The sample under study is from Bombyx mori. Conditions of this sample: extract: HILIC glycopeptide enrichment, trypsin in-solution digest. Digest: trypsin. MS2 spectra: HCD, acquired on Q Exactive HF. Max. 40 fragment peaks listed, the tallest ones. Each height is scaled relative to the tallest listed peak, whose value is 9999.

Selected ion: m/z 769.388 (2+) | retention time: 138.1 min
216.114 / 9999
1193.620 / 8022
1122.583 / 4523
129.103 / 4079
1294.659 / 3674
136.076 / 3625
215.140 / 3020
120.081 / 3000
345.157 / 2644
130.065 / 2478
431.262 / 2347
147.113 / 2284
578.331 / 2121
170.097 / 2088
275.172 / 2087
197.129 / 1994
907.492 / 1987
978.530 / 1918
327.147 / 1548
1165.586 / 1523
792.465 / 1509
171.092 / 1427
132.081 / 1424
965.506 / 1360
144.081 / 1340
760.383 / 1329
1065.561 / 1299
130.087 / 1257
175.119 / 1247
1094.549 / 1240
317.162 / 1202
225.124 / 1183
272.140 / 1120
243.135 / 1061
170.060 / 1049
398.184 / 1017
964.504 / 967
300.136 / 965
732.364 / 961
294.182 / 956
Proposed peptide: (cam)-WTAGSADTLFGVGAK (confidence 0.65); alternatively other (confidence 0.35)
Neutral mass: 1536.761 Da
Peak annotations: 147.113: y1, 275.172: y3, 431.262: y5, 578.331: y6, 792.465: y8, 907.492: y9, 978.530: y10, 1065.561: y11, 1122.583: y12, 1193.620: y13, 1294.659: y14, 345.157: b2, 129.103: y1-H2O, 130.087: y1-NH3, 327.147: b2-H2O, 398.184: b3-H2O, 216.114: a1, 317.162: a2, 760.383: precursor-H2O++, 197.129: int(TL-H2O), 215.140: int(TL), 120.081: F immonium